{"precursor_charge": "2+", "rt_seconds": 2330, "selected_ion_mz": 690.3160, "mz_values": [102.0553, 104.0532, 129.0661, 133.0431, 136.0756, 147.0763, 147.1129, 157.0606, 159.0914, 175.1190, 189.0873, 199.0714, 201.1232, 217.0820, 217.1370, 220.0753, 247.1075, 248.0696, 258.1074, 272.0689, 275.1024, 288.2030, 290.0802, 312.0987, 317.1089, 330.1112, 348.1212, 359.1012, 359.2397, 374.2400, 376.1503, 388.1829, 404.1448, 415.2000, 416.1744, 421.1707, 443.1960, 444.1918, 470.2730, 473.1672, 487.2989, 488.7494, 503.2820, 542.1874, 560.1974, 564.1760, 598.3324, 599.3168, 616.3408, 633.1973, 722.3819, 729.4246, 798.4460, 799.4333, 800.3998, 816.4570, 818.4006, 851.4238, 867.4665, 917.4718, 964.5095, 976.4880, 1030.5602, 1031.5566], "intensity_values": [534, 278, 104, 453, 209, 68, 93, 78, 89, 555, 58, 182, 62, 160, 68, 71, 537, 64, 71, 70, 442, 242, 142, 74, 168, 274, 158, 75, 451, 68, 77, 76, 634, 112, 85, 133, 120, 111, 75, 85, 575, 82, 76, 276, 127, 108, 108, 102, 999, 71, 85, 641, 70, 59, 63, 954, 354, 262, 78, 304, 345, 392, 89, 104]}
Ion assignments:
102.0553 → imm(E)
133.0431 → imm(C(cam))
136.0756 → imm(Y)
175.1190 → y1+
201.1232 → internal SL
220.0753 → internal C[Carbamidomethyl]S-CO
247.1075 → a2+
248.0696 → internal C[Carbamidomethyl]S
258.1074 → internal EQ
272.0689 → internal EC[Carbamidomethyl]-H2O
275.1024 → b2+
288.2030 → y2+
290.0802 → internal EC[Carbamidomethyl]
359.2397 → y3+
376.1503 → a3+
404.1448 → b3+
470.2730 → y4-NH3+
487.2989 → y4+
488.7494 → y8++
564.1760 → b4+
598.3324 → y5-H2O+
599.3168 → y5-NH3+
616.3408 → y5+
633.1973 → b5-H2O+
729.4246 → y6+
798.4460 → y7-H2O+
799.4333 → y7-NH3+
816.4570 → y7+
976.4880 → y8+
Ranked matches: {"[Gln->pyro-Glu]-QYEC[Carbamidomethyl]SLEQALR": 0.99}
PTMs: cyclisation to pyroglutamate on the N-terminus and carbamidomethylation on C4 | Matched intensity: 64% | Cleavages seen: 9 of 10 | From protein: Protein phosphatase Slingshot homolog 3 (SSH3, Q8TE77) | Residues: 431-441 | Taxon: Homo sapiens | Neutral mass: 1378.617 Da
Likely also present: ESMLVEWEQVK (2+, m/z 689.34): y1+ 147.1129, b2+ 217.0820, b3+ 348.1212, y3+ 374.2400, y4+ 503.2820, y6+ 818.4006, y7+ 917.4718, y8+ 1030.5602

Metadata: The sample is from Homo sapiens. Sample details: run type: fraction series; strain: Hep3B; material: cells; health: hepatocellular carcinoma; method: Q Exactive, data-dependent LC-MS/MS; fraction: fraction 1. Fragmentation mode: HCD.